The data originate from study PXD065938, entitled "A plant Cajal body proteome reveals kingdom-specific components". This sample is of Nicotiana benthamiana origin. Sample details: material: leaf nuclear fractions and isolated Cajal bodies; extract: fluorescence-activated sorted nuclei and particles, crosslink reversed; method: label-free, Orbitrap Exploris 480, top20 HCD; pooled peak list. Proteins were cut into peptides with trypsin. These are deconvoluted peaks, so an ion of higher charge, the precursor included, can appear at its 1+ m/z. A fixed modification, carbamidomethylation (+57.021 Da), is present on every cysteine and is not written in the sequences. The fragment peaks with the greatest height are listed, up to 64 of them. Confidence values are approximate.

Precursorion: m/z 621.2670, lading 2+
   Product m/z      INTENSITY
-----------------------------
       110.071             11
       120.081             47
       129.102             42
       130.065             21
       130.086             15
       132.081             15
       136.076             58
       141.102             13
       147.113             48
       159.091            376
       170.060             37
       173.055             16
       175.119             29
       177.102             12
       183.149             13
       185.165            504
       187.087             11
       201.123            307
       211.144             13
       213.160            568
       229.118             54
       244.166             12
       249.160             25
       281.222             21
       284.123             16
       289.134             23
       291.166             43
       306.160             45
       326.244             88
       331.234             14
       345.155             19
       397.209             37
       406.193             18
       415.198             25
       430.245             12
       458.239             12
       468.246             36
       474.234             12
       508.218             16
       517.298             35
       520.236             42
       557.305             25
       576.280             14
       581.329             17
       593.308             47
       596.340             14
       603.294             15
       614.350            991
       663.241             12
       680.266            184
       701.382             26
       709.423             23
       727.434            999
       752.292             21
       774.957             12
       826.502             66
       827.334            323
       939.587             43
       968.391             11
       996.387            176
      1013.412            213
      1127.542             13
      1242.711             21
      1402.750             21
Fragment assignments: 120.081 [F immonium], 129.102 [y1-H2O], 130.086 [y1-NH3], 147.113 [y1], 159.091 [W immonium], 201.123 [a2], 229.118 [b2], 291.166 [y3], 406.193 [y4], 415.198 [b3], 520.236 [y5], 663.241 [y6-NH3], 680.266 [y6], 827.334 [y7], 996.387 [y8-NH3], 1013.412 [y8]
Peptide candidates:
#1 DIWFCNDGSK | 99%
Mass error: +0.9 ppm; Intensity explained: 32%; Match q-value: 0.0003; Order not fixed by the main ion series: D1-I2, G8-S9